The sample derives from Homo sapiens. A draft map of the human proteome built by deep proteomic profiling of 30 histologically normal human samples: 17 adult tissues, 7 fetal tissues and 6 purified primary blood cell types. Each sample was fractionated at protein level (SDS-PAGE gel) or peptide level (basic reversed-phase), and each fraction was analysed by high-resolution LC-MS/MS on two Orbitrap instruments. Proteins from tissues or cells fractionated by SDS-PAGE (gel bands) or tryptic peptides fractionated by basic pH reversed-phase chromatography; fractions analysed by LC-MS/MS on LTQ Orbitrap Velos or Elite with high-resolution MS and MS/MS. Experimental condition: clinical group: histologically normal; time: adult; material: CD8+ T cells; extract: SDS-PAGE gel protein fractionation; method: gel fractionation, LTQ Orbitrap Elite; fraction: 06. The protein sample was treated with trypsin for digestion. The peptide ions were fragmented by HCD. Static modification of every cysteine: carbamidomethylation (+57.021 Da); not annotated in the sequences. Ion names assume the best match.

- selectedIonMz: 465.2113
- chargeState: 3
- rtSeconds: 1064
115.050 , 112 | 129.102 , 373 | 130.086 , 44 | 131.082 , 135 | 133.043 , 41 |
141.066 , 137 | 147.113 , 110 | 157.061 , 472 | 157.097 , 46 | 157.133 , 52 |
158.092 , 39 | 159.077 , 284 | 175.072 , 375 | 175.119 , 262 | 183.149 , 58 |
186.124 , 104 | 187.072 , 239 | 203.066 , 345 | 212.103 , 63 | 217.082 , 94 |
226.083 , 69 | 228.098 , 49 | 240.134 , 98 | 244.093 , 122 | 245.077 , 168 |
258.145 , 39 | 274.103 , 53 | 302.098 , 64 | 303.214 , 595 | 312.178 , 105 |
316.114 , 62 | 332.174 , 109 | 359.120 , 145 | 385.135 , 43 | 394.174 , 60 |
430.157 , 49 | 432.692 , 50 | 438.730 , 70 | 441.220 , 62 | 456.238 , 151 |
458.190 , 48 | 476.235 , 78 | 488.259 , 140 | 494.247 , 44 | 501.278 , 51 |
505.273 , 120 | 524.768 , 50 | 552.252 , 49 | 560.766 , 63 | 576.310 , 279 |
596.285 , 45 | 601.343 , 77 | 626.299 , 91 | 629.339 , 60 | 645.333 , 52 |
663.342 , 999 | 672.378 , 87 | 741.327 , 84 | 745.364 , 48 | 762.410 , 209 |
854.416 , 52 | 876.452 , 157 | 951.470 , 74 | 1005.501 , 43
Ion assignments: 131.082 internal SA-CO, 141.066 internal SA-H2O, 158.092 y(1)-NH3, 159.077 internal SA, 175.072 a(2), 175.119 y(1), 187.072 internal DA, 203.066 b(2), 217.082 internal DE-CO, 226.083 internal EN-H2O, 240.134 internal VSA-H2O, 244.093 internal EN, 245.077 internal DE, 258.145 internal VSA, 274.103 b(3), 302.098 internal DAD, 303.214 y(2), 316.114 internal ADE, 332.174 y(6)++, 359.120 internal DEN, 430.157 internal ADEN, 438.730 y(8)++, 458.190 internal DENV, 494.247 y(9)-H2O++, 505.273 y(4), 552.252 y(10)-NH3++, 560.766 y(10)++, 576.310 y(5), 596.285 y(11)++, 645.333 y(6)-H2O, 663.342 y(6), 762.410 y(7), 876.452 y(8), 1005.501 y(9)
Rank 1: SDADENVSASDKR (near certain, 99%)
PTMs: none
Elemental formula: C53H88N18O26
Theoretical neutral mass: 1392.6117 Da
Precursor mass error: +0.3 ppm
Intensity explained: 66%
Cleavages seen: 10 of 12
From protein: DNA repair protein RAD50 (RAD50, Q92878)
Organism: Homo sapiens
Observed mass: 1392.612 Da